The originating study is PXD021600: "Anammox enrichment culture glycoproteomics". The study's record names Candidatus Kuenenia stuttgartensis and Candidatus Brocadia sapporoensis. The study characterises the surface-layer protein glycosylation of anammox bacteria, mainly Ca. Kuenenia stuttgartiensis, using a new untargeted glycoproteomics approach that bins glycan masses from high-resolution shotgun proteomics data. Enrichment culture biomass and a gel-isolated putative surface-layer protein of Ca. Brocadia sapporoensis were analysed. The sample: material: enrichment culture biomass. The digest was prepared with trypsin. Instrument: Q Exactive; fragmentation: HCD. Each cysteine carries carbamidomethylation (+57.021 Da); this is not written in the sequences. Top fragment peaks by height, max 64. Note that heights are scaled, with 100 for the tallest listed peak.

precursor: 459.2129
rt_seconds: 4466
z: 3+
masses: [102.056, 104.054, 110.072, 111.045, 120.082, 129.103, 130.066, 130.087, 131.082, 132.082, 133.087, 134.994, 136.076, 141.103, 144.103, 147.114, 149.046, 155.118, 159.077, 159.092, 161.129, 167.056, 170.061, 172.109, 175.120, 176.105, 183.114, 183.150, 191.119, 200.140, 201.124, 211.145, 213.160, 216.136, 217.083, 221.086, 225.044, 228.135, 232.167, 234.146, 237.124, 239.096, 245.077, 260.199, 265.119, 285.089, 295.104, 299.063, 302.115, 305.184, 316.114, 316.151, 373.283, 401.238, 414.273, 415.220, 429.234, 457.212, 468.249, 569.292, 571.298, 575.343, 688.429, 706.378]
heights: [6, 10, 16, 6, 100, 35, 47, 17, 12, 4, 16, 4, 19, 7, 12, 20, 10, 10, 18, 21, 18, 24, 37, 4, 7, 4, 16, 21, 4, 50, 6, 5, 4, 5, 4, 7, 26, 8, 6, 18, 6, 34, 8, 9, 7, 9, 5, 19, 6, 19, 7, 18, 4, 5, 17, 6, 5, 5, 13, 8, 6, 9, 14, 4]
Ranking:
1) ASWDEAFTYASK (confidence 99%)
Formula: C63H86N14O21 | Precursor error: +5.6 ppm | Explained intensity: 35% | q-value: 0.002 | Protein match: Nitrite oxidoreductase subunit A (narG, Q1PZD8) | Organism: Kuenenia stuttgartiensis | Observed mass: 1374.617 Da | Order taken from the database: A1-S2, W3-F7
What each peak is:
- 102.056: imm(E)
- 120.082: imm(F)
- 129.103: y1-H2O
- 130.087: y1-NH3
- 131.082: a2
- 136.076: imm(Y)
- 147.114: y1
- 159.077: b2
- 159.092: imm(W)
- 216.136: y2-H2O
- 234.146: y2
- 305.184: y3
- 316.114: int. DEA
- 468.249: y4
- 569.292: y5